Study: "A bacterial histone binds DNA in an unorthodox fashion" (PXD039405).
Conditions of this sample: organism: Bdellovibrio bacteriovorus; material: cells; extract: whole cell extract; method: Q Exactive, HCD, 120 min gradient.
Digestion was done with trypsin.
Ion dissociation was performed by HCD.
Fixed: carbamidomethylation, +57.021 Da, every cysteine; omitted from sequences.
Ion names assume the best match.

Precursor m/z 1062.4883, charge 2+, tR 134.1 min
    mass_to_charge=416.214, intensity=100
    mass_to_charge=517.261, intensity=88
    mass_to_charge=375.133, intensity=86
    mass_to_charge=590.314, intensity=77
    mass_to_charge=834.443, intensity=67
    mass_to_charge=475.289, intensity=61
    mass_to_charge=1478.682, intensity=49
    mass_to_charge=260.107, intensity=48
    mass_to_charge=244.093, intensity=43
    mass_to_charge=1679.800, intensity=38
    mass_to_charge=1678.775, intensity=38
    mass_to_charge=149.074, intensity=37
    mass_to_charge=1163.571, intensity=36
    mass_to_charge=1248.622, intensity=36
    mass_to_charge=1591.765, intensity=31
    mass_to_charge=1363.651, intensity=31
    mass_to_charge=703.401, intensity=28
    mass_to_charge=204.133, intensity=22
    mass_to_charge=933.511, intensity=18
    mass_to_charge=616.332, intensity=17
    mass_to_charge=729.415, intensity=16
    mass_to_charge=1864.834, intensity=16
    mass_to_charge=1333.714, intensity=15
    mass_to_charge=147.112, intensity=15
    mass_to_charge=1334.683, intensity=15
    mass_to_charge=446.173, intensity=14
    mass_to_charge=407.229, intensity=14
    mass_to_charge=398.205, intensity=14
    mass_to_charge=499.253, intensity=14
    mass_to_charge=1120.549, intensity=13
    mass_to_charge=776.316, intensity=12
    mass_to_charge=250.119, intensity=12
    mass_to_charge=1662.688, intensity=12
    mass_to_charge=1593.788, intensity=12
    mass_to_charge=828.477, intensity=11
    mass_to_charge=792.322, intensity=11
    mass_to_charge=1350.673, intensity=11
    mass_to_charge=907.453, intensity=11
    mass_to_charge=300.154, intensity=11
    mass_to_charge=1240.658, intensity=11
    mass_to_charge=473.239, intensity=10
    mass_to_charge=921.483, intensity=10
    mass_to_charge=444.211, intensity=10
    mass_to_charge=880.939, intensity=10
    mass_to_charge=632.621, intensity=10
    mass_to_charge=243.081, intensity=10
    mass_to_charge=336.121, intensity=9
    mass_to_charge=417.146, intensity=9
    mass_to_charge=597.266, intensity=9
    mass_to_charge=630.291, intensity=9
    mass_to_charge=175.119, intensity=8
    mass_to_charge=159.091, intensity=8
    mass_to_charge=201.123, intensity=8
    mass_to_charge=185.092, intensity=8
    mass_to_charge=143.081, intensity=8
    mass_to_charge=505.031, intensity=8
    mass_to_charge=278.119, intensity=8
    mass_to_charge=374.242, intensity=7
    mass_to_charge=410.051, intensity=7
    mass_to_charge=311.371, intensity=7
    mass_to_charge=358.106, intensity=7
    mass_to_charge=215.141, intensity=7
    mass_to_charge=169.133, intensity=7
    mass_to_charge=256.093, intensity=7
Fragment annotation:
y1	147.112
W immonium	159.091
internal SL	201.123
b2-NH3	243.081
internal QD	244.093
b2	260.107
b3-NH3	358.106
y3	374.242
b3	375.133
internal IDTN	444.211
b4	446.173
internal EVMI	473.239
y4	475.289
y5	590.314
y6	703.401
y7	834.443
y8	933.511
y10	1248.622
y11	1363.651
y12	1478.682
y13	1591.765
y14	1678.775
y16	1864.834
Leading candidate: MQDASLDDWEVMIDTNIK
Chance of being right: 99%
Close rivals: n/a
Share of listed intensity explained: 51%
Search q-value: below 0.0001
Protein match: Oxidoreductase (Bd1317, Q6MNE1)
Position in protein: 99-116
Neutral mass: 2122.962 Da